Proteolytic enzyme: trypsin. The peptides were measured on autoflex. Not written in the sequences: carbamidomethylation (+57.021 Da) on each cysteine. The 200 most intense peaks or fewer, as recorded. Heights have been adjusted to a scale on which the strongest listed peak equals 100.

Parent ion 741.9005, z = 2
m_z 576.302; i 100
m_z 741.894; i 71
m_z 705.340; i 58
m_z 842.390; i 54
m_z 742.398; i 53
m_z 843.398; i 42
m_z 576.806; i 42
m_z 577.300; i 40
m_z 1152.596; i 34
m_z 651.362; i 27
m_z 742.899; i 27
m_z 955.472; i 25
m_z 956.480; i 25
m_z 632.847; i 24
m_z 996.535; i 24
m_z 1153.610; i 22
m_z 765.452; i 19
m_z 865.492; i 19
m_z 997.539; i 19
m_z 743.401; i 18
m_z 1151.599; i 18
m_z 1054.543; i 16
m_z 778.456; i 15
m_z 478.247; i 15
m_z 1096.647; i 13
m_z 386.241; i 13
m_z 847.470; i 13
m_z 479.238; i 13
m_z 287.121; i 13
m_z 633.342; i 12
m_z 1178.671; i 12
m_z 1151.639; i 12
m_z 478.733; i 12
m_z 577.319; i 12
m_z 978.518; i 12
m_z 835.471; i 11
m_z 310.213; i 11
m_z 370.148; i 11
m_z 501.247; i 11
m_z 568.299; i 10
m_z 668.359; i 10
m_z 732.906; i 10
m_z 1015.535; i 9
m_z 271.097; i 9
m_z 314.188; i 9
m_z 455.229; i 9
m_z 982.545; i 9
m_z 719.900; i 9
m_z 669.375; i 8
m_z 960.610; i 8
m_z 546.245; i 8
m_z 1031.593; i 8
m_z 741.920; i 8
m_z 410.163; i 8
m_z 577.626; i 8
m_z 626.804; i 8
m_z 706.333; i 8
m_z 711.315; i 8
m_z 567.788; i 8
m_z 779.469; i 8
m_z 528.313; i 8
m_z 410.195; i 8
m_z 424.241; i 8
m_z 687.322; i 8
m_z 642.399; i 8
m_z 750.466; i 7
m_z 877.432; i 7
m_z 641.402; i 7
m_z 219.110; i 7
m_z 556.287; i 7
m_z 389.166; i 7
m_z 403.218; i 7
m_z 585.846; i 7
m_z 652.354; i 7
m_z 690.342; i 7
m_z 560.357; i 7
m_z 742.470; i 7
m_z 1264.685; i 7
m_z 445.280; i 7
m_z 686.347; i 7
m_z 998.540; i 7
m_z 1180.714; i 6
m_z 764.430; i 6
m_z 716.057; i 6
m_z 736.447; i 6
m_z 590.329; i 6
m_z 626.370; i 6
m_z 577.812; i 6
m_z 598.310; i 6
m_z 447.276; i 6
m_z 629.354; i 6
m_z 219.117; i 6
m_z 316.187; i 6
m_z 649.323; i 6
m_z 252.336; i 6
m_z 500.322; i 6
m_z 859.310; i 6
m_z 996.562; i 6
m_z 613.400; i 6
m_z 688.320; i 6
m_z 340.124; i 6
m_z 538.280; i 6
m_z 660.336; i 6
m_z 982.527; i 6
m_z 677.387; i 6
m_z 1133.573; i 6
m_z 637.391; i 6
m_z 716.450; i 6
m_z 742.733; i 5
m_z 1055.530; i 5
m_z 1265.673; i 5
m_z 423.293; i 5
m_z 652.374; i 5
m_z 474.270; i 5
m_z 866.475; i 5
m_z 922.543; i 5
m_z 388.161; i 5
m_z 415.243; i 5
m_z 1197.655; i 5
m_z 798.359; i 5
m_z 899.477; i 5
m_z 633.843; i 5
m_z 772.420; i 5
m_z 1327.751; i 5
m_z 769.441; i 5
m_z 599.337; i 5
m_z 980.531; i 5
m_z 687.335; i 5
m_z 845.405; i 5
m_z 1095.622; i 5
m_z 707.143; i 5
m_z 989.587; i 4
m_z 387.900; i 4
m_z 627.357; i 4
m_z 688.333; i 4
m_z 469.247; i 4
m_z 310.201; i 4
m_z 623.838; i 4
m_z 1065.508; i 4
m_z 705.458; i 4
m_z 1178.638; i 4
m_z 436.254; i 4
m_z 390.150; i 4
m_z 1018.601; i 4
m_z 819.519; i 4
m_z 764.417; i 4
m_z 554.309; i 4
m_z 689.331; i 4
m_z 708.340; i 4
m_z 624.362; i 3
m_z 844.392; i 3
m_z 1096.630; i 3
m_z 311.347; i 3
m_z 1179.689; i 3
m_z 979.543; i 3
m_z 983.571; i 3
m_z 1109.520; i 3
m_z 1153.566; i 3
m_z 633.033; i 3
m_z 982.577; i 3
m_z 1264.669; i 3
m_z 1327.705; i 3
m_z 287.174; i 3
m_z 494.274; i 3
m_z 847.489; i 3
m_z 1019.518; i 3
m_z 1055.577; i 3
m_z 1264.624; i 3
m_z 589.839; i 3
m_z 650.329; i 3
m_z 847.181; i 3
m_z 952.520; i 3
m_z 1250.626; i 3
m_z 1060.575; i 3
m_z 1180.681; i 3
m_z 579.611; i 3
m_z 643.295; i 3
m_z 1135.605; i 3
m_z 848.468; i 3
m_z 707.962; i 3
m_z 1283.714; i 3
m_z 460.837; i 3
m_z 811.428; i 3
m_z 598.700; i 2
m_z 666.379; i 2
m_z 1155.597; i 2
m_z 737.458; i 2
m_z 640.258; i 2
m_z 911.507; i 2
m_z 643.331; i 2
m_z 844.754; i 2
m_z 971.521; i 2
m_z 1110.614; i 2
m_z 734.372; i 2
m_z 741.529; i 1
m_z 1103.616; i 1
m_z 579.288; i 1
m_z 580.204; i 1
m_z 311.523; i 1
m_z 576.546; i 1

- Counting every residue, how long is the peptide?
  13 residues long.

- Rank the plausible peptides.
  FALPVLHGFITMH
Confidence: 99%

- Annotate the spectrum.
  b2 219.110; y2 287.121; int LPV 310.213; b3-H2O 314.188; y3-H2O 370.148; y3 388.161; int LPVL 423.293; y8++ 478.247; a5 500.322; y4 501.247; b5 528.313; y10++ 576.302; y10++ isotope 576.806; b11-H2O++ 589.839; a6 613.400; y11-H2O++ 623.838; y11++ 632.847; b6 641.402; int PVLHGF 651.362; y12++ 668.359; y6-H2O 687.322; y6-H2O isotope 688.320; y6 705.340; prec-H2O++ 732.906; prec++ 741.894; prec++ isotope 742.398; prec++ 2nd isotope 742.899; prec++ 3rd isotope 743.401; a7 750.466; b7 778.456; b8 835.471; y7 842.390; y7 isotope 843.398; y8 955.472; y8 isotope 956.480; b9 982.545; y9 1054.543; b10 1095.622; b10 isotope 1096.630; y10-H2O 1133.573; y10 1151.599; b11-H2O 1178.671; y11 1264.685; b12 1327.705

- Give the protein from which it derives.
  Phosphatidylinositol-3-phosphatase SAC1 (SACM1L, Q9NTJ5), residues 185 to 197.